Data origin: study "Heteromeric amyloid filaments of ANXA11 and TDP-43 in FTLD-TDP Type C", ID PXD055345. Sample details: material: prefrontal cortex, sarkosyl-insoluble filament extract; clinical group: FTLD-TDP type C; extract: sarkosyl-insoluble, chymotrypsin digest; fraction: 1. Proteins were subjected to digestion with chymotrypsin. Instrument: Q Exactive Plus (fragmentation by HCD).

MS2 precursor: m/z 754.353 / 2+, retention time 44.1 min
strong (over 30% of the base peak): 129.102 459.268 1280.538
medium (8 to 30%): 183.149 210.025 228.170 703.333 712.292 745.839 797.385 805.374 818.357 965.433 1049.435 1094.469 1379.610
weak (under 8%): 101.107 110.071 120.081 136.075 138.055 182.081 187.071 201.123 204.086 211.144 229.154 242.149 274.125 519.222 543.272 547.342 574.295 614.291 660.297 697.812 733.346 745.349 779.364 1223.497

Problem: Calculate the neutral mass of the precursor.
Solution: A neutral mass of 1506.691 Da follows from (m/z − 1.00728) × 2.

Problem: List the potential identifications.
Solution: KVGEEFDEDNRGL
Est. probability: 0.99

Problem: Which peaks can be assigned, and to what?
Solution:
459.268	y4
574.295	y5 +D
703.333	y6 +E
818.357	y7 +D
965.433	y8 +F
1094.469	y9 +E
1223.497	y10 +E
1280.538	y11 +G
1379.610	y12 +V
228.170	b2 +KV
543.272	b5 +GEE
805.374	b7 +FD
1049.435	b9 +ED
660.297	b11^2 +NR
211.144	b2-17
101.107	a1
745.349	precursor-18^2
745.839	precursor-17^2
187.071	internal GE
120.081	imm F